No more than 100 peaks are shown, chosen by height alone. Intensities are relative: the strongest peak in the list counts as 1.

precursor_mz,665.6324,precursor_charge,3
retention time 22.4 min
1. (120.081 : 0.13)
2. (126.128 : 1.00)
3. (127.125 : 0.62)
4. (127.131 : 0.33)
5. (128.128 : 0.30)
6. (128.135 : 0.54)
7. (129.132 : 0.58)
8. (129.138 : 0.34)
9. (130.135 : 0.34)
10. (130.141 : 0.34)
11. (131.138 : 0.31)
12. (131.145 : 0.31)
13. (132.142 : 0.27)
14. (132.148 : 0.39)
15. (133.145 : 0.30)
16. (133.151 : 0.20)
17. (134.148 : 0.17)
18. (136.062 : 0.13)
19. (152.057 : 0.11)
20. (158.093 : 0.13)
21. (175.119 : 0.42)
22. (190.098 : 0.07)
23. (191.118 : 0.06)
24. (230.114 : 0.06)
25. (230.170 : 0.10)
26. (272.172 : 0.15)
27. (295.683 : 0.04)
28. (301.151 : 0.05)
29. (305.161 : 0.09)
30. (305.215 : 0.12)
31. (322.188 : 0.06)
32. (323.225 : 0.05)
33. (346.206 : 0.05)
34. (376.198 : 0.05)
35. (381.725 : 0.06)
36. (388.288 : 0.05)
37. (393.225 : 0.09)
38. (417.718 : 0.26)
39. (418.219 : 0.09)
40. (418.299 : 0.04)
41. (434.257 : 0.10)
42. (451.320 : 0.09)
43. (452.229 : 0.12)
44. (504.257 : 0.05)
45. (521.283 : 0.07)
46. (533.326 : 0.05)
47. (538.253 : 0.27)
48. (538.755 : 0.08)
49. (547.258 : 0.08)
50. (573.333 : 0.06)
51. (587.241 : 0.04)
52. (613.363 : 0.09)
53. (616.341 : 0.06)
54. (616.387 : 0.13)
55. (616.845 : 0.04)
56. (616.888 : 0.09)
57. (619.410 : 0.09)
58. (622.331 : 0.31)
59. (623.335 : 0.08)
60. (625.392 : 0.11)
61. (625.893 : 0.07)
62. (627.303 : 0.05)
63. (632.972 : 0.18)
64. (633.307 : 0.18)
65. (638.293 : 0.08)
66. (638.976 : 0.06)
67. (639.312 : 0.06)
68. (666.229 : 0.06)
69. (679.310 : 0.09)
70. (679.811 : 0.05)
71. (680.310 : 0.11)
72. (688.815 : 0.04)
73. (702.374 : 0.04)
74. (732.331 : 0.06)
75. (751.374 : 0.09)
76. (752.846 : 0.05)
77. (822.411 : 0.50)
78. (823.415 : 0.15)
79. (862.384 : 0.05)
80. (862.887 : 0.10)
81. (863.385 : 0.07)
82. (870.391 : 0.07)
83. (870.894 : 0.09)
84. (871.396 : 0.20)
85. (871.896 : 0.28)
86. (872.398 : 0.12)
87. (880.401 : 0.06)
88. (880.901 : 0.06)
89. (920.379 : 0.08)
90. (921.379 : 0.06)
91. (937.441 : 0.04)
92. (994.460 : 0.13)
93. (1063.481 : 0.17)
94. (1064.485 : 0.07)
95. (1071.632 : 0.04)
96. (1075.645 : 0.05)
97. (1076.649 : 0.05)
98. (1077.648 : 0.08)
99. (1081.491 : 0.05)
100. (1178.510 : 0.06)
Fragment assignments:
175.119 y1 +R
322.188 y2 +F
393.225 y3 +A
521.283 y4 +Q
622.331 y5 +T
751.374 y6 +E
822.411 y7 +A
937.441 y8 +D
994.460 y9 +G
434.257 b1 +(tmtpro)-E
295.683 b2++ +R
417.718 b4++ +ED
587.241 b7++ +S(ph)GD
158.093 y1-NH3
305.161 y2-NH3
376.198 y3-NH3
504.257 y4-NH3
1063.481 y10-H3PO4
1178.510 y11-H3PO4
732.331 y13-H3PO4++
573.333 b2-NH3
702.374 b3-NH3
452.229 b5-H3PO4++
538.253 b7-H3PO4++
638.293 b9-H3PO4++
688.815 b10-H3PO4++
752.846 b11-H3PO4++
632.972 prec-H3PO4+++
230.114 internal-TQ
301.151 internal-TQA
120.081 imm(F)
305.215 cleaved tag
126.128 tag reporter
127.125 tag reporter
127.131 tag reporter
128.128 tag reporter
128.135 tag reporter
129.132 tag reporter
129.138 tag reporter
130.135 tag reporter
130.141 tag reporter
131.138 tag reporter
131.145 tag reporter
132.142 tag reporter
132.148 tag reporter
133.145 tag reporter
133.151 tag reporter
134.148 tag reporter
418.219 b4++ iso1
538.755 b7-H3PO4++ iso1
623.335 y5 iso1
633.307 prec-H3PO4+++ iso1
823.415 y7 iso1
1064.485 y10-H3PO4 iso1
Plausible peptides: {"(tmtpro)-EREDS(ph)GDAETQAFR": 0.99}
Mods: a TMTpro tag on the N-terminus and phosphorylation on S5 | Chemical formula: C72[13C]7H125N22[15N]2O34P | Theoretical neutral mass: 1993.8703 Da | Mass error: +2.5 ppm | Share of listed intensity explained: 75% | Bond coverage: 12 of 13 | Neutral mass: 1993.875 Da | Residues the ladder does not order: E3-D4

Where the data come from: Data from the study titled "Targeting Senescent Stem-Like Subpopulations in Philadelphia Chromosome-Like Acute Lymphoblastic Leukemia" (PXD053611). Sampled organism(s): Mus musculus. Sample conditions: run type: fraction series; material: leukemia cells from xenograft; health: CRLF2-rearranged Ph-like B-cell acute lymphoblastic leukemia; treatment: ruxolitinib in vivo; extract: TiO2 phosphopeptide enrichment; mixed channels: ruxolitinib 0, 3, 7, 28, 56 days in two xenograft models; fraction: 4. Protease: trypsin. Mass spectrometer Q Exactive HF, fragmentation HCD.